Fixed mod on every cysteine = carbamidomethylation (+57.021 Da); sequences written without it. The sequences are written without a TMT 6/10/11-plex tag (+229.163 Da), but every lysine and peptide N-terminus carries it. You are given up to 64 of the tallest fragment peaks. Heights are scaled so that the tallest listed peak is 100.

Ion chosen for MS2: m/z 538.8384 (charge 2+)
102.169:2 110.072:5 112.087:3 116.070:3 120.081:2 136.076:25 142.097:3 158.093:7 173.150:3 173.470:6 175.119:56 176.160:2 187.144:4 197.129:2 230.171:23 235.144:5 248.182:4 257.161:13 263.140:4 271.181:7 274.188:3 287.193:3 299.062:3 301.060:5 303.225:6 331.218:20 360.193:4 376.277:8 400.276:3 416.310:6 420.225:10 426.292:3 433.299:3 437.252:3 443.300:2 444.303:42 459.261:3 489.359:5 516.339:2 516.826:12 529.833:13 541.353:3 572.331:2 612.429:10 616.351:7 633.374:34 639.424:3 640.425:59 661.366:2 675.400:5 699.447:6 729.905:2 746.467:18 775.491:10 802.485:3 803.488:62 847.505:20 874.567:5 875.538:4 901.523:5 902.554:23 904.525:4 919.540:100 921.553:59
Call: TLPVYVR (prob. 99%)
Chemical formula: C48[13C]4H86N11[15N]O12 | Theoretical neutral mass: 1075.6593 Da | Precursor error: +2.8 ppm | Share of listed intensity explained: 59% | Bonds covered: 6 of 6 | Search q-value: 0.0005 | Organism: Chlamydomonas reinhardtii | Observed mass: 1075.662 Da
Ions assigned:
102.169 2 none
110.072 5 none
112.087 3 Imm-R-NH3
116.070 3 none
120.081 2 none
136.076 25 Imm-Y
142.097 3 none
158.093 7 y1-NH3
173.150 3 none
173.470 6 none
175.119 56 y1
176.160 2 none
187.144 4 none
197.129 2 int(PV)
230.171 23 intact tag
235.144 5 int(VY-CO)
248.182 4 none
257.161 13 y2-NH3
263.140 4 int(VY)
271.181 7 none
274.188 3 y2
287.193 3 none
299.062 3 none
301.060 5 none
303.225 6 a1
331.218 20 b1
360.193 4 int(PVY)
376.277 8 none
400.276 3 none
416.310 6 a2
420.225 10 y3-NH3
426.292 3 b2-H2O
433.299 3 none
437.252 3 y3
443.300 2 none
444.303 42 b2
459.261 3 int(PVYV)
489.359 5 none
516.339 2 none
516.826 12 none
529.833 13 parent-H2O 2+
541.353 3 b3
572.331 2 none
612.429 10 a4
616.351 7 y5-NH3
633.374 34 y5
639.424 3 none
640.425 59 b4
661.366 2 none
675.400 5 none
699.447 6 none
729.905 2 none
746.467 18 none
775.491 10 a5
802.485 3 none
803.488 62 b5
847.505 20 none
874.567 5 a6
875.538 4 none
901.523 5 none
902.554 23 b6
904.525 4 none
919.540 100 none
921.553 59 none

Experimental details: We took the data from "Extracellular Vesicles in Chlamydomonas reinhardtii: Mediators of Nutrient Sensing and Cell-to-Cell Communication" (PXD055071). The origin of the sample is Chlamydomonas reinhardtii. The digest was prepared with trypsin. How were the spectra acquired? On Orbitrap Fusion, using HCD.